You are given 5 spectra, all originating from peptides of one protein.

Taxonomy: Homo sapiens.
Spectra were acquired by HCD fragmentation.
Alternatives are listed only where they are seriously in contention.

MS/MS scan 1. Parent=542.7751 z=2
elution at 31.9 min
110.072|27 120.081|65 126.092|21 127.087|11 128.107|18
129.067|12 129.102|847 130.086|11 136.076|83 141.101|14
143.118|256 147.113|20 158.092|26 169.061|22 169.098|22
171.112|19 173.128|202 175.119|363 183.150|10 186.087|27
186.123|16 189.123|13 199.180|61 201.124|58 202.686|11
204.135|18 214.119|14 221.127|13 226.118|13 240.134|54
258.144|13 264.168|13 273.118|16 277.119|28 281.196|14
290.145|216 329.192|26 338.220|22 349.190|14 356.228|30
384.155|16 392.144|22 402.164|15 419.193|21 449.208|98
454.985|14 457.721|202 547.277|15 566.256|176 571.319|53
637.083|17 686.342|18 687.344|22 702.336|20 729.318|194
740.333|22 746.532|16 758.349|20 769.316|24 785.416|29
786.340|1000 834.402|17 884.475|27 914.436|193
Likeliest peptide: (+42.01)-KKGYFEDR
Conf.: almost certain
Fragment assignments:
mz,ion
120.081,F immonium
136.076,Y immonium
143.118,a1
158.092,y1-17
171.112,b1
175.119,y1
186.123,KG internal
273.118,y2-17
277.119,FE internal
281.196,b2-18
290.145,y2
338.220,b3-18
356.228,b3
392.144,FED internal
402.164,y3-17
419.193,y3
449.208,y7-17^2
457.721,y7^2
566.256,y4
729.318,y5
769.316,y6-17
786.340,y6
914.436,y7

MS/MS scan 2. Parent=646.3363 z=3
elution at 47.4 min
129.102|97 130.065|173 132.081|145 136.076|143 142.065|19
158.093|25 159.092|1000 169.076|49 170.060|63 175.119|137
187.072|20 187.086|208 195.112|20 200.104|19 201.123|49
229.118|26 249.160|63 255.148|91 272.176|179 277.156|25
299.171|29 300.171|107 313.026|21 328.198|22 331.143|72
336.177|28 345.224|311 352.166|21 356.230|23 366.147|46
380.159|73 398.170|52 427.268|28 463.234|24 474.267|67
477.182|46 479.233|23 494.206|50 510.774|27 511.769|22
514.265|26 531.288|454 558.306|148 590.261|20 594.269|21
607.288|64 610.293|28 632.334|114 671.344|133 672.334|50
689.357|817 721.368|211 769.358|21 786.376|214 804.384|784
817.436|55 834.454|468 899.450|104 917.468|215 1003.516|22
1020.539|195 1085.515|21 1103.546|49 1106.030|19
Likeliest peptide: KVQAMYIWIDGTGEGLR
Conf.: almost certain
Fragment assignments:
mz,ion
136.076,Y immonium
158.093,y1-17
159.092,W immonium
175.119,y1
187.072,GE internal
200.104,QA internal
201.123,ID-28 internal
229.118,ID internal
249.160,YI-28 internal
272.176,IW-28 internal
277.156,YI internal
299.171,VQA internal
300.171,IW internal
328.198,y3-17
331.143,QAM internal
336.177,y7-18^2
345.224,y3
356.230,b3
366.147,AMY internal
427.268,b4
463.234,YIW internal
474.267,y4
479.233,AMYI internal
494.206,QAMY internal
510.774,b8^2
514.265,y5-17
531.288,y5
558.306,b5
632.334,y6
671.344,y7-18
672.334,y7-17
689.357,y7
721.368,b6
786.376,y8-18
804.384,y8
834.454,b7
899.450,y9-18
917.468,y9
1020.539,b8
1103.546,y10

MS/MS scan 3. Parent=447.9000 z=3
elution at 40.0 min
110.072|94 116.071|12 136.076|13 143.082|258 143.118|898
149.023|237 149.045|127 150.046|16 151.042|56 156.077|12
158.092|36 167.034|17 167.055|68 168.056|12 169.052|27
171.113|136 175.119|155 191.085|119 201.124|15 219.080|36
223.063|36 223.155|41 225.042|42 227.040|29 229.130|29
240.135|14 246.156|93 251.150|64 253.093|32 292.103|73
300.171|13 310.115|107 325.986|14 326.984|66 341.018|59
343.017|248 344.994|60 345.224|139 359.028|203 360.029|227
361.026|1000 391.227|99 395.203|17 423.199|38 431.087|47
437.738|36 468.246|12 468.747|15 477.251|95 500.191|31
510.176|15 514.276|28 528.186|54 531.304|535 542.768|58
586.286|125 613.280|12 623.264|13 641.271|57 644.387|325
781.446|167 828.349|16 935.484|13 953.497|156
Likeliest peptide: GISMGDHLWVAR
Conf.: highly likely
Fragment assignments:
mz,ion
110.072,H immonium
143.118,a2
158.092,y1-17
171.113,b2
175.119,y1
191.085,SM-28 internal
201.124,IS internal
219.080,SM internal
223.155,HL-28 internal
229.130,y2-17
240.135,b3-18
246.156,y2
251.150,HL internal
253.093,DH internal
300.171,LW internal
310.115,GDH internal
345.224,y3
391.227,y6^2
423.199,GDHL internal
468.246,y8-18^2
477.251,y8^2
514.276,y4-17
531.304,y4
542.768,y9^2
586.286,y10^2
644.387,y5
781.446,y6
935.484,y8-18
953.497,y8

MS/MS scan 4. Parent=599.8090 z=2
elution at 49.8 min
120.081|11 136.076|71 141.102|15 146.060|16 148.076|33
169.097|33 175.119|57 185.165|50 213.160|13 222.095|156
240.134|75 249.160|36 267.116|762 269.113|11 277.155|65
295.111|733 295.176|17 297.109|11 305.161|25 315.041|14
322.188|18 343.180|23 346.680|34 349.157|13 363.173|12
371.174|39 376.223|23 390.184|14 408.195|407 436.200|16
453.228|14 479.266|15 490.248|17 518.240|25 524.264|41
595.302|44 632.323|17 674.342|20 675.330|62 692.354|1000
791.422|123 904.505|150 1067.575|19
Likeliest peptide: MYLVPAAMFR
Conf.: almost certain
Fragment assignments:
mz,ion
120.081,F immonium
136.076,Y immonium
141.102,PA-28 internal
169.097,PA internal
175.119,y1
185.165,LV-28 internal
213.160,LV internal
240.134,PAA internal
249.160,YL-28 internal
267.116,a2
277.155,YL internal
295.111,b2
305.161,y2-17
322.188,y2
346.680,y6^2
371.174,PAAM internal
376.223,YLV internal
390.184,b3-18
408.195,b3
436.200,y3-17
453.228,y3
518.240,PAAMF internal
524.264,y4
595.302,y5
675.330,y6-17
692.354,y6
791.422,y7
904.505,y8
1067.575,y9

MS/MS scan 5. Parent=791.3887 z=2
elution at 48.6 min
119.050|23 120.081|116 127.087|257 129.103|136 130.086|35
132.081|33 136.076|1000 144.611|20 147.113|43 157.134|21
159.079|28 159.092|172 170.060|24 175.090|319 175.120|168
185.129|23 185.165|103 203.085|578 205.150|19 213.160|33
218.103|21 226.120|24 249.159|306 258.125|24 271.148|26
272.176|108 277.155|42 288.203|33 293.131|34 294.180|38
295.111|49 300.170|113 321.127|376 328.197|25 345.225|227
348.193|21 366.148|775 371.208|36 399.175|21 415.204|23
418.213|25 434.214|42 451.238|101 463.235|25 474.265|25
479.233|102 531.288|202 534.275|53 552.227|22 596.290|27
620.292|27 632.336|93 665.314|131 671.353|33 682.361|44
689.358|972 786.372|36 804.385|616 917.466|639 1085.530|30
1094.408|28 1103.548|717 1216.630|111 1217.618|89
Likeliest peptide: AMYIWIDGTGEGLR
Conf.: almost certain
Fragment assignments:
mz,ion
136.076,Y immonium
159.092,W immonium
175.090,a2
175.120,y1
203.085,b2
249.159,YI-28 internal
272.176,IW-28 internal
277.155,YI internal
288.203,y2
295.111,MY internal
300.170,IW internal
328.197,y3-17
345.225,y3
366.148,b3
451.238,a4
463.235,YIW internal
474.265,y4
479.233,b4
531.288,y5
632.336,y6
665.314,b5
671.353,y7-18
689.358,y7
786.372,y8-18
804.385,y8
917.466,y9
1085.530,y10-18
1103.548,y10
1216.630,y11

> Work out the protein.
Glutamine synthetase (GLUL, P15104).

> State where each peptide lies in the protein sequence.
KVQAMYIWIDGTGEGLR (25-41), AMYIWIDGTGEGLR (28-41), MYLVPAAMFR (77-86), GISMGDHLWVAR (211-222), KKGYFEDR (333-340).

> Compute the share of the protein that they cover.
13%, that is 47 of 373 residues.